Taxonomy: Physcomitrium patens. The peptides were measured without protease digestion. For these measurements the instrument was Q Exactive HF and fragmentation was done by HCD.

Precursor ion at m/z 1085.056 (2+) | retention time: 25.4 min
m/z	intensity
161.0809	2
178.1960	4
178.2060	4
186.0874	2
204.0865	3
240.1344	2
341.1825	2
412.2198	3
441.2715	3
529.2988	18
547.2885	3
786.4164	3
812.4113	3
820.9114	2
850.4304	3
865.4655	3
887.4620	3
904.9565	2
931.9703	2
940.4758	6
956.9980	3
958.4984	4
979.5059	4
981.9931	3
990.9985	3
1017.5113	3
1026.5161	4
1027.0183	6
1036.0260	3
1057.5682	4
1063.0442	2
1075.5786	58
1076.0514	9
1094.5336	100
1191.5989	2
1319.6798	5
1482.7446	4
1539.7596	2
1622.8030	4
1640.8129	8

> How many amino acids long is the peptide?
Residue count: 22.

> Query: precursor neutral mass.
2168.097 Da, obtained as 2 × (m/z − 1.00728).

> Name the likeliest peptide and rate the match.
ANAPGQRAVNDPKYGTPAATAV (99%)

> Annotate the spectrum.
| m/z | ion |
|---|---|
| 529.2988 | y6 |
| 850.4304 | y9 +YGT |
| 1075.5786 | y11 +PK |
| 956.9980 | y19^2+ |
| 186.0874 | b2 +AN |
| 865.4655 | b9 |
| 979.5059 | b10 +N |
| 1094.5336 | b11 +D |
| 1319.6798 | b13 +PK |
| 1482.7446 | b14 +Y |
| 1539.7596 | b15 +G |
| 1640.8129 | b16 +T |
| 820.9114 | b16^2+ |
| 904.9565 | b18^2+ +PA |
| 940.4758 | b19^2+ +A |
| 990.9985 | b20^2+ +T |
| 1026.5161 | b21^2+ +A |
| 1057.5682 | y11-18 |
| 1622.8030 | b16-18 |
| 981.9931 | b20-18^2+ |
| 1017.5113 | b21-18^2+ |
| 1076.0514 | prec-18^2+ |
| 240.1344 | int(PAA) |
| 341.1825 | int(DPK) |
| 412.2198 | int(PAATA) |
| 547.2885 | int(PKYGT) |
| 1027.0183 | b21^2+ iso1 |

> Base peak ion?
The peak at m/z 1094.5336 is assigned to b11, which represents the first 11 residues (ANAPGQRAVND), charge 1+.

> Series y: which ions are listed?
y6, y9, y11 and y19.

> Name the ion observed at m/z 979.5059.
m/z: 979.5059 | Ion: b10 | Description: the first 10 residues (ANAPGQRAVN), charge 1+